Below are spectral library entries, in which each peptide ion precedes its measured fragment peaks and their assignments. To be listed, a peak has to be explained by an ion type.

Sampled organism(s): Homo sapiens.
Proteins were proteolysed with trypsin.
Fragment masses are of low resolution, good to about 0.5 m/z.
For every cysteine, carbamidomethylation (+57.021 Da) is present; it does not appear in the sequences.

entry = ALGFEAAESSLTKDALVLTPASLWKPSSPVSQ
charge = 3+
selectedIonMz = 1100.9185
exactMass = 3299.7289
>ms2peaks
147.08/19(y1)  185.11/15(b2)  217.07/12(y2-NH3)  234.12/49(y2)  430.26/26(y4)  431.20/9(y4 M+1)  517.27/9(y5)  518.32/11(b5)
589.38/9(b6)  660.40/12(b7)  683.43/27(y7-H2O or y13-H2O++)  692.35/13(y13++)  701.46/53(y7)  702.48/18(y7 M+1)  710.89/16(b14++)  746.37/27(b15++)
780.30/13(y22+++)  802.90/14(b16++)  829.50/38(y8)  830.40/16(y8 M+1)  852.45/10(b17++)  959.54/12(b19++)  1015.57/38(y9)  1016.52/19(y9 M+1)
1215.61/18(y11)  1216.67/11(y11 M+1)  1365.72/10(y13-H2O)  1383.77/100(y13)  1384.74/63(y13 M+1)  1484.76/23(y14)  1485.75/18(y14 M+1)  1491.80/13(b15)
1597.86/11(y15)  1604.84/13(b16)  1605.85/9(b16 M+1)  1703.92/11(b17)  1704.94/9(b17 M+1)
ID confidence: almost certain

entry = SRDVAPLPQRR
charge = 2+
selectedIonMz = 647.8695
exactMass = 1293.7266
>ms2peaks
175.08/100(y1)  227.10/9(b2-NH3)  244.12/17(b2)  359.16/23(b3)  526.35/12(y9++)  638.85/75(parent-H2O++)  739.45/8(b7)  766.49/7(y6)
1034.61/14(y9-NH3)  1035.53/7(y9-NH3 M+1)  1051.54/8(y9)  1120.65/60(b10)  1121.62/38(b10 M+1)
ID confidence: almost certain

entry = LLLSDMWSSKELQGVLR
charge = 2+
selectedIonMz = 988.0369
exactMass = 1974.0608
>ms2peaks
158.98/21(W immonium)  175.11/28(y1)  199.13/47(a2)  227.13/75(b2)  288.16/16(y2)  340.22/18(b3)  387.14/16(y3)  427.21/17(b4)
444.29/22(y4)  542.24/27(b5)  572.39/16(y5)  652.33/16(y11++)  685.43/32(y6)  717.32/18(y12++)  814.42/50(y7)  815.46/26(y7 M+1)
818.41/29(y14++)  859.29/14(b7)  875.43/58(y15++)  931.46/16(y16++)  942.48/34(y8)  943.42/15(y8 M+1)  1029.58/47(y9)  1030.59/26(y9 M+1)
1116.62/100(y10)  1117.59/66(y10 M+1)  1302.66/75(y11)  1303.62/58(y11 M+1)  1433.69/22(y12)  1434.72/17(y12 M+1)  1635.77/23(y14)  1636.79/26(y14 M+1)
ID confidence: almost certain

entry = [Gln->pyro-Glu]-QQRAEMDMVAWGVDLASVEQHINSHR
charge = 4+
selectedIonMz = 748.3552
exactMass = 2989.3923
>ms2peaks
159.02/92(W immonium)  175.04/20(y1)  513.25/25(y4)  603.89/25(y10++)  639.28/19(y11++)  695.87/24(y12++)  753.33/29(y13++)  763.37/21(y6)
802.88/21(y14++)  831.89/71(y15++)  842.38/96(b7 or y22+++)  891.40/20(y7)  924.43/42(y16++)  959.89/25(y17++)  973.36/100(b8)  974.38/40(b8 M+1)
1020.40/24(y8)  1021.46/16(y8 M+1)  1072.43/36(b9)  1073.35/17(b9 M+1)  1143.48/66(b10)  1144.40/43(b10 M+1)  1206.56/25(y10)  1207.52/18(y10 M+1)
1277.58/18(y11)
ID confidence: almost certain

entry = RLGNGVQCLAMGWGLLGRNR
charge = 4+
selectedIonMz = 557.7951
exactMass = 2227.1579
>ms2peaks
157.05/19(y1-H2O)  159.04/21(W immonium)  175.07/16(y1)  393.30/13(y7++)  441.21/14(b4)  498.32/86(b5)  499.27/24(b5 M+1)  514.76/46(y9++)
580.30/65(y10++)  597.32/51(b6)  615.82/100(y11++)  672.37/44(y12++)  725.59/19(b7)  752.85/61(y13++)  807.39/13(b15++)  816.45/35(y14++)
885.46/80(b8)  886.39/22(b8 M+1)  998.47/14(b9)
ID confidence: almost certain